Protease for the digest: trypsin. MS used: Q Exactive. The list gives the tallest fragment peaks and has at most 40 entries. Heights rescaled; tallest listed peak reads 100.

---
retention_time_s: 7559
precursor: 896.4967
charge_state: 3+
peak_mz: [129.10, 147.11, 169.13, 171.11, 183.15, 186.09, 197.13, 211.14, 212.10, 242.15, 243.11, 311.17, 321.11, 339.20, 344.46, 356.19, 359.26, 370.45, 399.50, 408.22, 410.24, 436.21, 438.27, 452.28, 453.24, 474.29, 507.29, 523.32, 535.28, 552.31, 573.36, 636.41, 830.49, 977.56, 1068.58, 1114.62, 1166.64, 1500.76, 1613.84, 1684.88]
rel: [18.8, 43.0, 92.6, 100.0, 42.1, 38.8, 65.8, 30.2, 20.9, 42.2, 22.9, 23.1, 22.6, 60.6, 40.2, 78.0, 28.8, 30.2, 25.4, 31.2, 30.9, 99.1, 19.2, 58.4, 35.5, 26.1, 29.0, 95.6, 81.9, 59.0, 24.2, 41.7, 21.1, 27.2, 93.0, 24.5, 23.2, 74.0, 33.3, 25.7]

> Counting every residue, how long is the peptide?
26 residues long.

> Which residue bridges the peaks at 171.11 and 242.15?
They sit 71.04 apart, and that matches alanine (A) (residue mass 71.04).

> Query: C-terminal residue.
Lysine, symbol K.

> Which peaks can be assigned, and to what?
[(147.11, "y1+"), (359.26, "y3+"), (474.29, "y4+"), (573.36, "y5+"), (830.49, "y8+"), (977.56, "y9+"), (1114.62, "y10+"), (1500.76, "y14+"), (1613.84, "y15+"), (1684.88, "y16+"), (1068.58, "y20++"), (1166.64, "y22++"), (171.11, "b2+"), (242.15, "b3+"), (356.19, "b4+"), (552.31, "b6+"), (129.10, "y1-H2O+"), (436.21, "b5-NH3+"), (535.28, "b6-NH3+"), (169.13, "internal PV-CO"), (183.15, "internal PL-CO"), (186.09, "internal AN"), (197.13, "internal PV"), (211.14, "internal PL"), (212.10, "internal NP"), (243.11, "internal GAN"), (339.20, "internal PLQ"), (408.22, "internal NPVP"), (438.27, "internal VPLQ"), (452.28, "internal PLQL"), (523.32, "internal PLQLA"), (636.41, "internal PLQLAI")]

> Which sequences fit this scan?
  LGANPVPLQLAIGAEEHFTGVVDLVK [99%]

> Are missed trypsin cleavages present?
Missed cleavages: none.